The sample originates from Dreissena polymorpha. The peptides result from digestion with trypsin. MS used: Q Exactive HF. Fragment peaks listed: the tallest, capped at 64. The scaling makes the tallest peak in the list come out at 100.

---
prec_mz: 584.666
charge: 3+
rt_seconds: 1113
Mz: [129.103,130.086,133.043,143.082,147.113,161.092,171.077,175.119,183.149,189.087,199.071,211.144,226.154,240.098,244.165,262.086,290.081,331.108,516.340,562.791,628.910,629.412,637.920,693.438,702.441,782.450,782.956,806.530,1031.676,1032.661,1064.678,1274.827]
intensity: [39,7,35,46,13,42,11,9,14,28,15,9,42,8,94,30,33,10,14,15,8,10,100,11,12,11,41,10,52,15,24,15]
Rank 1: STC[+57.0215]EPIITRPKPKPK
Match confidence: highly likely
Modified residues: carbamidomethylation on C3
Molecular formula: C77H134N22O22S
Calculated monoisotopic mass: 1750.9764 Da
Matched intensity: 73%
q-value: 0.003
Organism: Dreissena polymorpha
Measured neutral mass: 1750.976 Da
Order taken from the database: S1-T2, P5-I6, I7-K13
Marked peaks: 129.103 [y1-H2O], 130.086 [y1-NH3], 133.043 [immonium C(cam)], 147.113 [y1], 161.092 [a2], 171.077 [b2-H2O], 183.149 [internal PI-CO], 189.087 [b2], 211.144 [internal PI], 226.154 [y2-H2O], 244.165 [y2], 262.086 [internal TC[+57.0215]], 290.081 [internal C[+57.0215]E], 331.108 [b3-H2O], 628.910 [y11-H2O++], 629.412 [y11-NH3++], 637.920 [y11++], 693.438 [y12-H2O++], 702.441 [y12++], 782.450 [y13++], 1064.678 [y9], 1274.827 [y11]